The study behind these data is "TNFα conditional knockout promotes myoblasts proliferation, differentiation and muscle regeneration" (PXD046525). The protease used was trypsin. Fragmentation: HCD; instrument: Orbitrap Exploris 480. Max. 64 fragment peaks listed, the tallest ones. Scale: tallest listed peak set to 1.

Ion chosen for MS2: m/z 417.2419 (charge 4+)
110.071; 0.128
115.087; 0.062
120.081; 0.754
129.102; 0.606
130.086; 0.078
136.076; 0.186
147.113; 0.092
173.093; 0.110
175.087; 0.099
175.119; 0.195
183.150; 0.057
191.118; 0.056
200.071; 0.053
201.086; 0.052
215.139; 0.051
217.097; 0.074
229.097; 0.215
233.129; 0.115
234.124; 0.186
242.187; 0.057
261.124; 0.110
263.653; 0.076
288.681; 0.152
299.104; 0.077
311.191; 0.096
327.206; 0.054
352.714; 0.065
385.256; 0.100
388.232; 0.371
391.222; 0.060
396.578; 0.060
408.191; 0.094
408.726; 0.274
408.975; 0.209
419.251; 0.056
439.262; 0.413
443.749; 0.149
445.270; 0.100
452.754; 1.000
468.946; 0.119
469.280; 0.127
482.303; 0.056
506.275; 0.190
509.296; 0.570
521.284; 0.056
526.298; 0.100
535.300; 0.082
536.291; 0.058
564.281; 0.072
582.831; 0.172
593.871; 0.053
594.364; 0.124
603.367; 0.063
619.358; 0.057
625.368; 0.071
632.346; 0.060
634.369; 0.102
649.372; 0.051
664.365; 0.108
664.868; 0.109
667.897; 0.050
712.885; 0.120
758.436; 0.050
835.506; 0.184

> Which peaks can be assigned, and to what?
110.071 (immonium H) | 120.081 (immonium F) | 129.102 (y1-H2O) | 130.086 (y1-NH3) | 147.113 (y1) | 234.124 (a2) | 263.653 (y4^2) | 445.270 (y11^3) | 468.946 (y12^3) | 469.280 (y12^3 M+1) | 482.303 (y8^2) | 526.298 (y4) | 593.871 (y10-H2O^2) | 594.364 (y10-NH3^2) | 625.368 (y5) | 835.506 (y7)

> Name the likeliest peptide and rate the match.
NFAEQLKPLVHLEK (fairly confident)

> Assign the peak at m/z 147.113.
That peak, m/z 147.113, is y1: the last residue (K), charge 1+.

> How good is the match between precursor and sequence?
theoretical_mz=417.2385; error=+8.1 ppm.